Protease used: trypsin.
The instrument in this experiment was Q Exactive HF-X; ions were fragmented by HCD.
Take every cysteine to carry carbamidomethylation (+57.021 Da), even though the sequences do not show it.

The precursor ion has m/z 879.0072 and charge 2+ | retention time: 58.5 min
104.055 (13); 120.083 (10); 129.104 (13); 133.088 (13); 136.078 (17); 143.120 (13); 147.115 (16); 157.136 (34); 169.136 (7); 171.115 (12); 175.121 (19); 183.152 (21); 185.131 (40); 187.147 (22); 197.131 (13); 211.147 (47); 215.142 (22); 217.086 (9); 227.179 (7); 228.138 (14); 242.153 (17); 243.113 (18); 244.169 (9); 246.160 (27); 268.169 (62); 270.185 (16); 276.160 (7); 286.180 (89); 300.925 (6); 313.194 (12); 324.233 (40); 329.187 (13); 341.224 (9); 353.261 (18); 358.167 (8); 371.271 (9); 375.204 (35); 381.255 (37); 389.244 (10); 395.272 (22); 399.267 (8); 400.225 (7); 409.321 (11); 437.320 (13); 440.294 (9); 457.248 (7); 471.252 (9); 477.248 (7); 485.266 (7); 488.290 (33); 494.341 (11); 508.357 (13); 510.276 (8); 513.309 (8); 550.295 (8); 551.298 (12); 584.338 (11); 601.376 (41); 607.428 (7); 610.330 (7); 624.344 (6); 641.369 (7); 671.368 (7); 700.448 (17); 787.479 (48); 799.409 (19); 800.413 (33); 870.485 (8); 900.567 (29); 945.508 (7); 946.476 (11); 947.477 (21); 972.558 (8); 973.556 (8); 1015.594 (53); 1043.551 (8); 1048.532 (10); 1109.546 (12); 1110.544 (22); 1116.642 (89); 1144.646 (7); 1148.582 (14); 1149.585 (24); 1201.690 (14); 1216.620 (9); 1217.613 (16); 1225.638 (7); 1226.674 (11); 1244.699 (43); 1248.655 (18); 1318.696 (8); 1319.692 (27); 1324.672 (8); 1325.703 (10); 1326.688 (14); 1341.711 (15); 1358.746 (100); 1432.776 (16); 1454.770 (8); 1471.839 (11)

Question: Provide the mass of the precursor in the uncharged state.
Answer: Using (m/z − 1.00728) × 2, the mass is 1756.000 Da.

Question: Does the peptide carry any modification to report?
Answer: No, nothing to report.

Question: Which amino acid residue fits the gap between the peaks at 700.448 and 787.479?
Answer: The interval measures 87.031 and matches serine (S), residue mass 87.032.

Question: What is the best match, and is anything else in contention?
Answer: ALTINQTDLSVIIEAR
Conf.: 0.99
Not ruled out: none

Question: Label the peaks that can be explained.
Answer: a(2) at 157.136; y(1) at 175.121; b(2) at 185.131; int. LT-CO at 187.147; int. LT-H2O at 197.131; int. LT at 215.142; int. TD at 217.086; int. II at 227.179; int. IN at 228.138; int. NQ at 243.113; y(2) at 246.160; b(3)-H2O at 268.169; b(3) at 286.180; int. TIN at 329.187; a(4) at 371.271; y(3) at 375.204; b(4)-H2O at 381.255; b(4) at 399.267; int. TINQ at 457.248; y(4) at 488.290; b(5) at 513.309; y(5) at 601.376; b(6)-NH3 at 624.344; b(6) at 641.369; y(12)-NH3++ at 671.368; y(6) at 700.448; y(7) at 787.479; precursor-NH3++ at 870.485; y(8) at 900.567; y(9) at 1015.594; y(10) at 1116.642; y(11) at 1244.699; y(12)-NH3 at 1341.711; y(12) at 1358.746; y(13) at 1471.839

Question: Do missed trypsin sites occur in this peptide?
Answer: There are none.

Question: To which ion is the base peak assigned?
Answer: That's y(12) at m/z 1358.746, in other words the last 12 residues (NQTDLSVIIEAR), charge 1+.

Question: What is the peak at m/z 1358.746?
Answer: The peak at m/z 1358.746 is y(12): the last 12 residues (NQTDLSVIIEAR), charge 1+.